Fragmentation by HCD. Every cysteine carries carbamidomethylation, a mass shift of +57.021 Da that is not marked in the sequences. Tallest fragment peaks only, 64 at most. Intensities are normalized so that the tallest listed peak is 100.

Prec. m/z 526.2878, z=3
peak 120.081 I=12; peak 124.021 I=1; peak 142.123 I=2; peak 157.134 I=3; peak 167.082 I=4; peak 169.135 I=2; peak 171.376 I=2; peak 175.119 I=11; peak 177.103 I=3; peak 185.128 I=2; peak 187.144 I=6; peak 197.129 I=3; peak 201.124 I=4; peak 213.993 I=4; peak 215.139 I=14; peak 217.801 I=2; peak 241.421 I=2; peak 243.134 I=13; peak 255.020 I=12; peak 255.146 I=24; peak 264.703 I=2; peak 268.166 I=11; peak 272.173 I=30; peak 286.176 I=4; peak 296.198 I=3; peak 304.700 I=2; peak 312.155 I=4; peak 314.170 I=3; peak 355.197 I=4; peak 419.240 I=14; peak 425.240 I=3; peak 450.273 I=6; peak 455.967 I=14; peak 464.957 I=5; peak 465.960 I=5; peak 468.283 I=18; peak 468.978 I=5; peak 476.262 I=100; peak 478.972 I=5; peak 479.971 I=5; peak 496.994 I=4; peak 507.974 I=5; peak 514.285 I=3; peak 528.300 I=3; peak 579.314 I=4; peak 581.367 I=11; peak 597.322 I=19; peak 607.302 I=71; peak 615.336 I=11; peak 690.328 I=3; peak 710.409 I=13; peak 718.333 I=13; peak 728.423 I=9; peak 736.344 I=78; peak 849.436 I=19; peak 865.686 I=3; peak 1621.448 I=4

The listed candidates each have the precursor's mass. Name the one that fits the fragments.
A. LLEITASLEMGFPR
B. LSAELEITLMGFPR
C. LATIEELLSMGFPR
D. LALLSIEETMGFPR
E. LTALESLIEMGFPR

Candidate E.

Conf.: near certain, 99%
Annotated peaks:
175.119	y_1
272.173	y_2
419.240	y_3
476.262	y_4
607.302	y_5
736.344	y_6
849.436	y_7
215.139	b_2
286.176	b_3
528.300	b_5
615.336	b_6
728.423	b_7
255.146	y_2-17
718.333	y_6-18
197.129	b_2-18
268.166	b_3-18
597.322	b_6-18
710.409	b_7-18
187.144	a_2
157.134	internal AL-28
185.128	internal AL
201.124	internal SL
243.134	internal LE
314.170	internal ALE
120.081	imm. F